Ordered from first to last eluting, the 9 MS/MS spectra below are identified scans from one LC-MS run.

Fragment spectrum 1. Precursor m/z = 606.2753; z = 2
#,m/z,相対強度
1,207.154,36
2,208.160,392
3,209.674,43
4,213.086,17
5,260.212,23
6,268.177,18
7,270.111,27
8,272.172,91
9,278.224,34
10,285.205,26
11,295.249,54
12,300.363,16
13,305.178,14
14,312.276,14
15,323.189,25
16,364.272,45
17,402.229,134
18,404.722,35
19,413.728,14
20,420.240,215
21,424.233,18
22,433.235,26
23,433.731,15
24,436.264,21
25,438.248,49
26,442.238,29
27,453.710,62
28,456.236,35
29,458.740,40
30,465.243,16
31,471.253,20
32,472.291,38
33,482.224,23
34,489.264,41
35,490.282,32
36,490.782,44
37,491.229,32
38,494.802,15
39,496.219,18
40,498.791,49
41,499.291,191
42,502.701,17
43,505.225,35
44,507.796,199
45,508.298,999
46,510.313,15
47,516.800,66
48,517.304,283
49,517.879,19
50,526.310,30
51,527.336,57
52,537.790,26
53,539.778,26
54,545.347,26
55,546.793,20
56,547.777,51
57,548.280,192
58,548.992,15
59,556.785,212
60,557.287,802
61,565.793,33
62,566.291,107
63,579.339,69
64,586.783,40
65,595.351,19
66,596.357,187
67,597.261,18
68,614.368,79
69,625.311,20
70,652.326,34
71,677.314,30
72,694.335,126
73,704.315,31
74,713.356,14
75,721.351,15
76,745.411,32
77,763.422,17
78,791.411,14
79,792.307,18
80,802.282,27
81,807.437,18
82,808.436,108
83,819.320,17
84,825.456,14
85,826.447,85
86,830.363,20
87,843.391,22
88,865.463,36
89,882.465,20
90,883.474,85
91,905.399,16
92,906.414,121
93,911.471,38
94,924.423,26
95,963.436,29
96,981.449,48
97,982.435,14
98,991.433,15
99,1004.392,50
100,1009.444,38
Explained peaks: 208.160 -> y2, 323.189 -> y3, 420.240 -> y4, 295.249 -> b2, 625.311 -> b4, 792.307 -> b5, 1004.392 -> b7, 502.701 -> b7++, 305.178 -> y3-H2O, 402.229 -> y4-H2O, 489.264 -> y5-H3PO4, 652.326 -> y6-H3PO4, 819.320 -> y7-H3PO4, 981.449 -> y8-H3PO4, 491.229 -> y8-H3PO4++, 278.224 -> b2-NH3, 364.272 -> b3-H3PO4, 527.336 -> b4-H3PO4, 694.335 -> b5-H3PO4, 906.414 -> b7-H3PO4, 453.710 -> b7-H3PO4++, 963.436 -> b8-H3PO4, 482.224 -> b8-H3PO4++, 557.287 -> p-H3PO4++, 270.111 -> int(PDG)
Candidates, best first: {"K[Label:2H(4)]R[Label:13C(6)]S[Phospho]YS[Phospho]PDGK[Label:2H(4)]": "confident"}
Backbone bonds with an ion: 5 of 8 | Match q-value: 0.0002

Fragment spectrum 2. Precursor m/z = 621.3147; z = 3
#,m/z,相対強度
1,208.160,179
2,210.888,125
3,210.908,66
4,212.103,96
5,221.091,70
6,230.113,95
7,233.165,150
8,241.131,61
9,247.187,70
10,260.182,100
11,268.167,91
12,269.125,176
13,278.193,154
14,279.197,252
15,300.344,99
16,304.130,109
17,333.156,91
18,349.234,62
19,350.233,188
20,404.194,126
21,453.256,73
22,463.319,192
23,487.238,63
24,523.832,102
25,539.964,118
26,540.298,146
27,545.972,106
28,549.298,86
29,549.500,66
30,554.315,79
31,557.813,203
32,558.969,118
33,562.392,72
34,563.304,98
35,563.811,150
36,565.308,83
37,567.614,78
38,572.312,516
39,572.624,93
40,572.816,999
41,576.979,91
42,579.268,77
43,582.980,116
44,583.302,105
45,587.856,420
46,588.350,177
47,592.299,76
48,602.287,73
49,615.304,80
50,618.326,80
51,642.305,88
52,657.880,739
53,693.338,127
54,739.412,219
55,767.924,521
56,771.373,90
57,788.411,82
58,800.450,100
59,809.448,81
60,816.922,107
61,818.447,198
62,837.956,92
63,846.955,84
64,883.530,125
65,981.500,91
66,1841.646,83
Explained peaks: 208.160 -> y2, 279.197 -> y3, 350.233 -> y4, 463.319 -> y5, 562.392 -> y6, 587.856 -> y11++, 788.411 -> y14++, 816.922 -> y15++, 230.113 -> b3, 657.880 -> y13-H3PO4++, 739.412 -> y14-H3PO4++, 767.924 -> y15-H3PO4++, 818.447 -> y16-H3PO4++, 846.955 -> y17-H3PO4++, 212.103 -> b3-H2O, 269.125 -> b4-H2O, 615.304 -> p-H2O+++
Candidates, best first: {"AGTGYAS[Phospho]PDR[Label:13C(6)]THVLAAGK[Label:2H(4)]": "probable"}
Backbone bonds with an ion: 8 of 17

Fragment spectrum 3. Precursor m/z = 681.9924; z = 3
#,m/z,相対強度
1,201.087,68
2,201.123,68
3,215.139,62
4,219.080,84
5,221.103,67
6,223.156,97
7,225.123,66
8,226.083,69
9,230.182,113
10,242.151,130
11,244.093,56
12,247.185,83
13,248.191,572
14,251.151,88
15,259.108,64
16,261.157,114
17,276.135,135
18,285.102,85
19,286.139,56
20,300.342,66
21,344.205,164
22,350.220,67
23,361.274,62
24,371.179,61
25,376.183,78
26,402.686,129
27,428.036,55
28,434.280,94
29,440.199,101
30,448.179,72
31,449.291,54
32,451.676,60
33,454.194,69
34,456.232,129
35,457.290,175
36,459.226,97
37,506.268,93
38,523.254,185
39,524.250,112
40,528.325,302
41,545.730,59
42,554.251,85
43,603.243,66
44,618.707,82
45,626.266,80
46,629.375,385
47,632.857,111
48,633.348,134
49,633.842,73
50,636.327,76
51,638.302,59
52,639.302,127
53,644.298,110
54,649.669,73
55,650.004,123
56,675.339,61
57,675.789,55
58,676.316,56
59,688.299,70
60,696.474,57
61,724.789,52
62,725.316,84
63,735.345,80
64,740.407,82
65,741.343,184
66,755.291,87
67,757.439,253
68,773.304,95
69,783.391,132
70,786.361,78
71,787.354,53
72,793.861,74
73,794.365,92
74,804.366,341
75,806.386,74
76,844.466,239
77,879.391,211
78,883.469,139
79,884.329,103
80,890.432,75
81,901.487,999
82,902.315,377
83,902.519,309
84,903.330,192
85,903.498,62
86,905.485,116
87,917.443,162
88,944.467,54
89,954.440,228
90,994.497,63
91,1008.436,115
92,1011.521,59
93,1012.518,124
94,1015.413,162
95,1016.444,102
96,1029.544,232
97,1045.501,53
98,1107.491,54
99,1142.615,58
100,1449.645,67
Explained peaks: 344.205 -> y2, 457.290 -> y3, 528.325 -> y4, 629.375 -> y5, 757.439 -> y6, 844.466 -> y7, 901.487 -> y8, 1029.544 -> y9, 1142.615 -> y10, 773.304 -> b7, 451.676 -> b8++, 1015.413 -> b9, 740.407 -> y6-NH3, 883.469 -> y8-H2O, 1011.521 -> y9-H2O, 1012.518 -> y9-NH3, 506.268 -> y9-H2O++, 755.291 -> b7-H2O, 804.366 -> b8-H3PO4, 884.329 -> b8-H2O, 402.686 -> b8-H3PO4++, 917.443 -> b9-H3PO4, 459.226 -> b9-H3PO4++, 1045.501 -> b10-H3PO4, 523.254 -> b10-H3PO4++, 676.316 -> p-NH3+++
Candidates, best first: {"S[Phospho]PNHGTVELQGSQTALYR[Label:13C(6)]": "probable", "SPNHGT[Phospho]VELQGSQTALYR[Label:13C(6)]": "unlikely"}
The fragments leave the site open.
Backbone bonds with an ion: 10 of 17 | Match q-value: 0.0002

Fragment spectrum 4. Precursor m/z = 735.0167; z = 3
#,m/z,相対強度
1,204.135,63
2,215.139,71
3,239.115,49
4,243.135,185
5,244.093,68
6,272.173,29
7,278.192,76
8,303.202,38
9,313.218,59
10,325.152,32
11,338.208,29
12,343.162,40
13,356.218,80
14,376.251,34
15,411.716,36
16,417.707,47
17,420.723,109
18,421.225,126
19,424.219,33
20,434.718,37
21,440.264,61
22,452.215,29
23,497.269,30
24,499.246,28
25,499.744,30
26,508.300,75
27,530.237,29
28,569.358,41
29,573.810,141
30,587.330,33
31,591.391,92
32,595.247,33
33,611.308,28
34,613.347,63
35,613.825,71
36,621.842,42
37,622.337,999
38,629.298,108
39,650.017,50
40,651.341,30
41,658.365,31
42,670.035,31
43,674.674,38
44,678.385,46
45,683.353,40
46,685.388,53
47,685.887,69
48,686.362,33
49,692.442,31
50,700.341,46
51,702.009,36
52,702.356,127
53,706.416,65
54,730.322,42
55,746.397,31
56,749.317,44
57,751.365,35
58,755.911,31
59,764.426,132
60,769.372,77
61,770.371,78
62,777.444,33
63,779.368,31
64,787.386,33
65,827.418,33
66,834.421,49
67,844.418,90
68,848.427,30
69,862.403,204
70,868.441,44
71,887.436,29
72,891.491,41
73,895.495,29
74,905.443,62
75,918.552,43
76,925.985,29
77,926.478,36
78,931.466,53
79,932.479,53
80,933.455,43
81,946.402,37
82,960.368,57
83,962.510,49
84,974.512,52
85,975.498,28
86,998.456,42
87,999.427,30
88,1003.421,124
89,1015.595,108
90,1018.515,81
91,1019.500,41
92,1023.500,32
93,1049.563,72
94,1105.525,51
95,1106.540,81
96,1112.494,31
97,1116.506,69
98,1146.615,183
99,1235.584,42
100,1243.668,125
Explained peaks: 569.358 -> y4, 706.416 -> y5, 777.444 -> y6, 891.491 -> y7, 962.510 -> y8, 1049.563 -> y9, 1146.615 -> y10, 573.810 -> y10++, 1243.668 -> y11, 622.337 -> y11++, 755.911 -> y14++, 960.368 -> b8, 749.317 -> b14++, 613.825 -> y11-NH3++, 313.218 -> b3-H3PO4, 595.247 -> b5-H3PO4, 862.403 -> b8-H3PO4, 700.341 -> b14-H3PO4++, 702.356 -> p-H3PO4+++
Candidates, best first: {"T[Phospho]PK[Label:2H(4)]DS[Phospho]PGIPPSANAHQLFR[Label:13C(6)]": "confident"}
Backbone bonds with an ion: 9 of 18 | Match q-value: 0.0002

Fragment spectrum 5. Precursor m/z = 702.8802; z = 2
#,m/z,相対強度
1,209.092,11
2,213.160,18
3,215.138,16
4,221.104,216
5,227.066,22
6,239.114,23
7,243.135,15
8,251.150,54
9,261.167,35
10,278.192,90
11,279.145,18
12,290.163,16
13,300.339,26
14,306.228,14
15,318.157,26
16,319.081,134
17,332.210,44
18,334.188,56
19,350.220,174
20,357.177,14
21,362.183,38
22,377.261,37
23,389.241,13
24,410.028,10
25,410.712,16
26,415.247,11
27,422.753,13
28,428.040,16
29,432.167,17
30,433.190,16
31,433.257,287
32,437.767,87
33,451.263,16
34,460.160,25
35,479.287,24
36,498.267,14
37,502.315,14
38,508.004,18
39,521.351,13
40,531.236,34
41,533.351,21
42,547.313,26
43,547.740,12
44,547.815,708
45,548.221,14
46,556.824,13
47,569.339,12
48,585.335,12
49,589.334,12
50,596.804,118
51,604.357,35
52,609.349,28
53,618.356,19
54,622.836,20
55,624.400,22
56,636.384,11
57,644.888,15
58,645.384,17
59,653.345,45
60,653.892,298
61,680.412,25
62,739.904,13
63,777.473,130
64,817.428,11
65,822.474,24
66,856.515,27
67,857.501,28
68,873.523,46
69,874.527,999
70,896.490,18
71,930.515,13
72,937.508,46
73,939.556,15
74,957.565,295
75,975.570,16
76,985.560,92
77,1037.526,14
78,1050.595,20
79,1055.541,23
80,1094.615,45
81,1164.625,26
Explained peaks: 278.192 -> y2, 377.261 -> y3, 533.351 -> y5, 777.473 -> y7, 389.241 -> y7++, 874.527 -> y8, 437.767 -> y8++, 1055.541 -> y9, 596.804 -> y10++, 653.345 -> y11++, 213.160 -> b2, 350.220 -> b3, 531.236 -> b4, 261.167 -> y2-NH3, 857.501 -> y8-NH3, 957.565 -> y9-H3PO4, 1037.526 -> y9-H2O, 479.287 -> y9-H3PO4++, 1094.615 -> y10-H3PO4, 547.815 -> y10-H3PO4++, 604.357 -> y11-H3PO4++, 332.210 -> b3-H2O, 433.257 -> b4-H3PO4, 930.515 -> b9-H3PO4, 653.892 -> p-H3PO4++, 251.150 -> int(LH), 319.081 -> int(HT[Phospho]), 432.167 -> int(LHT[Phospho])
Candidates, best first: {"VLHT[Phospho]PPFGVVPR[Label:13C(6)]": "confident"}
Backbone bonds with an ion: 8 of 11 | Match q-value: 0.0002

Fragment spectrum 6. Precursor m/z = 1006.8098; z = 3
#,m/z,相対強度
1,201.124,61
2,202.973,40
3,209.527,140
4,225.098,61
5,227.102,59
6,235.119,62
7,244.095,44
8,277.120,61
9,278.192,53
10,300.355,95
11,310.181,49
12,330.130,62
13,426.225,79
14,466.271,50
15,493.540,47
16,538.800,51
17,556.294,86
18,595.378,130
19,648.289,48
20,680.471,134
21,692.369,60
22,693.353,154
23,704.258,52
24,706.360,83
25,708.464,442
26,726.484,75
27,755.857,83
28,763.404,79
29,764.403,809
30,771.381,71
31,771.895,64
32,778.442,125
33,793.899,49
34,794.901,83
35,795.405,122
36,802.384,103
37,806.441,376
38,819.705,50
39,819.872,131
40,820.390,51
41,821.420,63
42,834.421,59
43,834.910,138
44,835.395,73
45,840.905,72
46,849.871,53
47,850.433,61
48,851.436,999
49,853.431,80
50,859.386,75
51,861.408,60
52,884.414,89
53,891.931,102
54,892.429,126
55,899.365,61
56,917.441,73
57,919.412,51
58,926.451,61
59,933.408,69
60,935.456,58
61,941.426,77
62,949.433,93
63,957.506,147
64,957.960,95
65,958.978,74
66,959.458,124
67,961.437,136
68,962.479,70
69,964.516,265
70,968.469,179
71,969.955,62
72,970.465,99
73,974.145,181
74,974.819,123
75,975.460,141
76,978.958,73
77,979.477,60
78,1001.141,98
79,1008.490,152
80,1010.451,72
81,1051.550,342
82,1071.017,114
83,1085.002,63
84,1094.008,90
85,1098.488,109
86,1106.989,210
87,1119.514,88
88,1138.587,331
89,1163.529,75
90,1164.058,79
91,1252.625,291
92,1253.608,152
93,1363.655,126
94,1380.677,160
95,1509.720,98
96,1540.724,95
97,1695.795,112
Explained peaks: 310.181 -> y2, 466.271 -> y4, 764.403 -> y7, 851.436 -> y8, 426.225 -> y8++, 964.516 -> y9, 1051.550 -> y10, 1138.587 -> y11, 1252.625 -> y12, 1380.677 -> y13, 1509.720 -> y14, 1695.795 -> y16, 1106.989 -> y21++, 1163.529 -> y22++, 330.130 -> b2, 556.294 -> b4, 693.353 -> b5, 806.441 -> b6, 819.872 -> b14++, 834.421 -> y8-NH3, 1363.655 -> y13-NH3, 1098.488 -> y21-NH3++, 595.378 -> b5-H3PO4, 708.464 -> b6-H3PO4, 706.360 -> b13-H3PO4++, 1540.724 -> b14-H3PO4, 834.910 -> b15-H3PO4++, 891.931 -> b16-H3PO4++, 935.456 -> b17-H3PO4++, 978.958 -> b18-H3PO4++, 1119.514 -> b20-NH3++, 778.442 -> a6, 974.145 -> p-H3PO4+++, 1001.141 -> p-NH3+++, 201.124 -> int(SI), 892.429 -> b16-H3PO4++ M+1
Candidates, best first: {"R[Label:13C(6)]S[Phospho]LLHLPDSSMGEEQNSSISPSNGVER[Label:13C(6)]": "confident"}
Backbone bonds with an ion: 15 of 26 | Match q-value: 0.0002

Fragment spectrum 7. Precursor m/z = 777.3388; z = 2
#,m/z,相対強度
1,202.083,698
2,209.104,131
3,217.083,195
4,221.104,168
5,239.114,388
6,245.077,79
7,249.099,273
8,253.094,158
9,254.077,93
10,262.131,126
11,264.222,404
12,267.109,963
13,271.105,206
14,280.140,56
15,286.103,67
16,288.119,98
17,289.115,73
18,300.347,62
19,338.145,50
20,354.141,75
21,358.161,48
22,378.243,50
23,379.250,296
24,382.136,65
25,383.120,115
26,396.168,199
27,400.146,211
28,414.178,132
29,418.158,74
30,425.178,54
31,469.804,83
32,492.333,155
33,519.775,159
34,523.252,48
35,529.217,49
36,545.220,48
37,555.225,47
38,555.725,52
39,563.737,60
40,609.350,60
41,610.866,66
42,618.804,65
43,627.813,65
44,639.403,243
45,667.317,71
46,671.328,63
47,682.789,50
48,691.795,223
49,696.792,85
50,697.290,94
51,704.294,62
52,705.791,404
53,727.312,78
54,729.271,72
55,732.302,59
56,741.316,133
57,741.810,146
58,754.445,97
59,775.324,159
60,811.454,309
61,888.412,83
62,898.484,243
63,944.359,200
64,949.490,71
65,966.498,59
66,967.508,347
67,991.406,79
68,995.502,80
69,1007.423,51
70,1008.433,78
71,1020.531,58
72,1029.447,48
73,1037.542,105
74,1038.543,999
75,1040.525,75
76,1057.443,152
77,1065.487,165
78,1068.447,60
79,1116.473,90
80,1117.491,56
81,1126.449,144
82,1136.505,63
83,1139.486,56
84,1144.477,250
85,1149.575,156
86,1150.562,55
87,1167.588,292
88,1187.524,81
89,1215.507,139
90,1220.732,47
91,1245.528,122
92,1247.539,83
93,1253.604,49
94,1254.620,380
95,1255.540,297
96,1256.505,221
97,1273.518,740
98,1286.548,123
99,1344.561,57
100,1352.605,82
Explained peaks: 264.222 -> y2, 379.250 -> y3, 492.333 -> y4, 639.403 -> y5, 811.454 -> y7, 898.484 -> y8, 1065.487 -> y9, 1352.605 -> y12, 202.083 -> b2, 289.115 -> b3, 418.158 -> b4, 967.508 -> y9-H3PO4, 1038.543 -> y10-H3PO4, 519.775 -> y10-H3PO4++, 1167.588 -> y11-H3PO4, 1254.620 -> y12-H3PO4, 627.813 -> y12-H3PO4++, 671.328 -> y13-H3PO4++, 271.105 -> b3-H2O, 400.146 -> b4-H2O, 288.119 -> int(SEA)
Candidates, best first: {"NSSEAS[Phospho]SGDFLDLK[Label:2H(4)]": "confident"}
Backbone bonds with an ion: 10 of 13 | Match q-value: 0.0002

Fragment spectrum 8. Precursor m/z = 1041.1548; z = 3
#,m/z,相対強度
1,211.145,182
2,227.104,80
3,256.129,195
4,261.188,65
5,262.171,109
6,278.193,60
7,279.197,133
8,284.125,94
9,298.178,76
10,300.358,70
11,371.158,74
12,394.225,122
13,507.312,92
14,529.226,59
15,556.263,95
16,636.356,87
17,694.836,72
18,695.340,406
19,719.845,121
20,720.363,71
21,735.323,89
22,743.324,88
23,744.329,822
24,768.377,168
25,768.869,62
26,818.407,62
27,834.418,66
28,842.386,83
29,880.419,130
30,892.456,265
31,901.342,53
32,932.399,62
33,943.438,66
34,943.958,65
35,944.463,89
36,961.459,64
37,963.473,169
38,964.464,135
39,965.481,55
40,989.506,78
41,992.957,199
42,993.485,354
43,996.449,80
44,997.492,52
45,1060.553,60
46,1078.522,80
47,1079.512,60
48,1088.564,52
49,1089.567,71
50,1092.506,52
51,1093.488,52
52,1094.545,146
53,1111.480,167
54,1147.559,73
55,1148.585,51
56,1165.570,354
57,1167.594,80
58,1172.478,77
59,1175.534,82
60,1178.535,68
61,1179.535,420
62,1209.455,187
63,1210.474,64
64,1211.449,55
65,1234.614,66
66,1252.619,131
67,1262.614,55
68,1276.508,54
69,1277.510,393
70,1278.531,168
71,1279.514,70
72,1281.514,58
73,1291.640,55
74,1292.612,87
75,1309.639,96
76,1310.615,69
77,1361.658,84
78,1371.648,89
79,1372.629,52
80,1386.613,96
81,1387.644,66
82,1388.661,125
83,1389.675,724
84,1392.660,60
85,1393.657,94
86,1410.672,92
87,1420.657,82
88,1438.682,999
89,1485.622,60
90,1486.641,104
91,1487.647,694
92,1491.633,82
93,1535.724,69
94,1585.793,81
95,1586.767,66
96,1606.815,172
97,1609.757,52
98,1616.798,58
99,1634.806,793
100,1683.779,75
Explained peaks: 279.197 -> y2, 394.225 -> y3, 507.312 -> y4, 636.356 -> y5, 932.399 -> y7, 1277.510 -> y10, 1487.647 -> y12, 744.329 -> y12++, 1683.779 -> y14, 842.386 -> y14++, 880.419 -> b9, 993.485 -> b10, 1094.545 -> b11, 1165.570 -> b12, 1252.619 -> b13, 1309.639 -> b14, 1438.682 -> b15, 719.845 -> b15++, 1535.724 -> b16, 768.377 -> b16++, 1634.806 -> b17, 261.188 -> y2-H2O, 262.171 -> y2-NH3, 834.418 -> y7-H3PO4, 963.473 -> y8-H3PO4, 1092.506 -> y9-H3PO4, 1172.478 -> y9-H2O, 1179.535 -> y10-H3PO4, 1292.612 -> y11-H3PO4, 1389.675 -> y12-H3PO4, 695.340 -> y12-H3PO4++, 735.323 -> y12-H2O++, 1585.793 -> y14-H3PO4, 965.481 -> y18-H3PO4++, 1372.629 -> y25-NH3++, 256.129 -> b3-H2O, 529.226 -> b6-H2O, 1147.559 -> b12-H2O, 1234.614 -> b13-H2O, 1291.640 -> b14-H2O, 1420.657 -> b15-H2O, 1616.798 -> b17-H2O, 1606.815 -> a17, 211.145 -> int(PI), 227.104 -> int(EP), 284.125 -> int(DAP), 298.178 -> int(PIS), 371.158 -> int(SDAP), 556.263 -> int(PISEE)
Candidates, best first: {"SSVSDAPVHITASGEPVPISEES[Phospho]EELDQK[Label:2H(4)]": "confident"}
Backbone bonds with an ion: 15 of 28 | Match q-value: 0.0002

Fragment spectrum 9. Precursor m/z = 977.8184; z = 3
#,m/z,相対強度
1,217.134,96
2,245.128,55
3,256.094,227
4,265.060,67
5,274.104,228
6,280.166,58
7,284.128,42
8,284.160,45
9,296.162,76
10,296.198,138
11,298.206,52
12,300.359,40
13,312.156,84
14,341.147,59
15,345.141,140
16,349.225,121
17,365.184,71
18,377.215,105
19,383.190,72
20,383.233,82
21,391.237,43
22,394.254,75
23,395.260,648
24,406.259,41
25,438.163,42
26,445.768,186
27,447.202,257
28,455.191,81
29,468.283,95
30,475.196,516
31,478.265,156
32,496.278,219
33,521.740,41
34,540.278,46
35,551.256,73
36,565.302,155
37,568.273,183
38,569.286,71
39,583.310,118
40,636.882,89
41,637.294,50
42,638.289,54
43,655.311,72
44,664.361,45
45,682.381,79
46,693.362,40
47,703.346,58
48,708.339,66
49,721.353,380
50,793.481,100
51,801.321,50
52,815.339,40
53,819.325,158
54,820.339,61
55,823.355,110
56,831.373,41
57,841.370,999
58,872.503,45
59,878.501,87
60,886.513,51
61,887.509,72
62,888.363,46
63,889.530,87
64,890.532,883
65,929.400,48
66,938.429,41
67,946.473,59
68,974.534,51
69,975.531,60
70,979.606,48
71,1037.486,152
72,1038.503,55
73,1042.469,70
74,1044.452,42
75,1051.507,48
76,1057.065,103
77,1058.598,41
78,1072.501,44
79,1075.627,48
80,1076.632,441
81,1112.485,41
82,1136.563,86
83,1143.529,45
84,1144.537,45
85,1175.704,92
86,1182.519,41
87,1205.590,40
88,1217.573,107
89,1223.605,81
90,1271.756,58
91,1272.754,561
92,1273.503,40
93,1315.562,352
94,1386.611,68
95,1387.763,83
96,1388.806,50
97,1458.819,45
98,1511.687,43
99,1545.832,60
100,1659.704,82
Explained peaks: 298.206 -> y2, 395.260 -> y3, 793.481 -> y7, 890.532 -> y8, 445.768 -> y8++, 1076.632 -> y10, 1175.704 -> y11, 1272.754 -> y12, 636.882 -> y12++, 1387.763 -> y13, 1458.819 -> y14, 1545.832 -> y15, 1057.065 -> y21++, 274.104 -> b3, 345.141 -> b4, 819.325 -> b8, 1044.452 -> b11, 1273.503 -> b13, 1386.611 -> b14, 1659.704 -> b17, 256.094 -> b3-H2O, 721.353 -> b8-H3PO4, 801.321 -> b8-H2O, 946.473 -> b11-H3PO4, 217.134 -> int(PF-CO), 245.128 -> int(PF), 265.060 -> int(PS[Phospho]), 284.128 -> int(ADP), 284.160 -> int(VSP), 296.162 -> int(PPT), 296.198 -> int(PVV), 312.156 -> int(DPV), 341.147 -> int(PGAD), 383.233 -> int(PVVS), 455.191 -> int(PGADN), 475.196 -> int(PS[Phospho]PI), 496.278 -> int(PPTSI), 568.273 -> int(PGADNL)
Candidates, best first: {"DSAAPS[Phospho]PIPGADNLSADPVVSPPTSIPFK[Label:2H(4)]": "confident"}
Backbone bonds with an ion: 15 of 28 | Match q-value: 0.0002

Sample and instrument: Derived from Homo sapiens. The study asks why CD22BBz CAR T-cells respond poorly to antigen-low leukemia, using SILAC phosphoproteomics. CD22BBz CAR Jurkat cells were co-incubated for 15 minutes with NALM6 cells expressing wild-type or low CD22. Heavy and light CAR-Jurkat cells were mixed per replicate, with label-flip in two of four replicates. Conditions of this sample: strain: Jurkat (CD22BBz CAR clone) co-incubated with NALM6; material: cells; time: 15 min co-incubation; extract: phosphopeptides (TiO2 and Fe-NTA enrichment); fraction: high pH fraction 11. Protein cleavage by trypsin. Instrument = Q Exactive HF-X; fragmentation = HCD.